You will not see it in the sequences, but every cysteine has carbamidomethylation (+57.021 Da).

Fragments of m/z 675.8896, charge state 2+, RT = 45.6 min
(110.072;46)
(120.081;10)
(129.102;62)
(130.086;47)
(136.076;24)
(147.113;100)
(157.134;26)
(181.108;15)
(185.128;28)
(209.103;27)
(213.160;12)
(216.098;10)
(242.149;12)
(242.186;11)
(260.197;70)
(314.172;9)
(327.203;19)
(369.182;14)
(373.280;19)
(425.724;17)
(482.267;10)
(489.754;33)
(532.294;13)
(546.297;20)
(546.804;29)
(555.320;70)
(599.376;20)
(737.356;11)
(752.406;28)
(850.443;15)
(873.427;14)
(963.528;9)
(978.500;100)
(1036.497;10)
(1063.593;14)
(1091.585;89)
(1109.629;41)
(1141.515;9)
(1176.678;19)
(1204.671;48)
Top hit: AGLPQREPEILK, probability 90%
Precursor mass error: -1.5 ppm
Matched intensity: 71%
Peak identities: 129.102 [y1-H2O]; 130.086 [y1-NH3]; 147.113 [y1]; 242.149 [b3]; 242.186 [y2-H2O]; 260.197 [y2]; 373.280 [y3]; 489.754 [b9 2+]; 546.297 [b10 2+]; 546.804 [y9-NH3 2+]; 555.320 [y9 2+]; 599.376 [y5]; 737.356 [int. PQREPE]; 752.406 [b7]; 978.500 [b9]; 1063.593 [a10]; 1091.585 [b10]; 1109.629 [y9]; 1176.678 [a11]; 1204.671 [b11]

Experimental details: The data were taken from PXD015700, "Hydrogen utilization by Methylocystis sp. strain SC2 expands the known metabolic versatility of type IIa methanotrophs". The sample analysed here came from Methylocystis hydrogenophila. Sample conditions: strain: SC2; material: cells. The proteins were cleaved with trypsin. Instrument used: Q Exactive.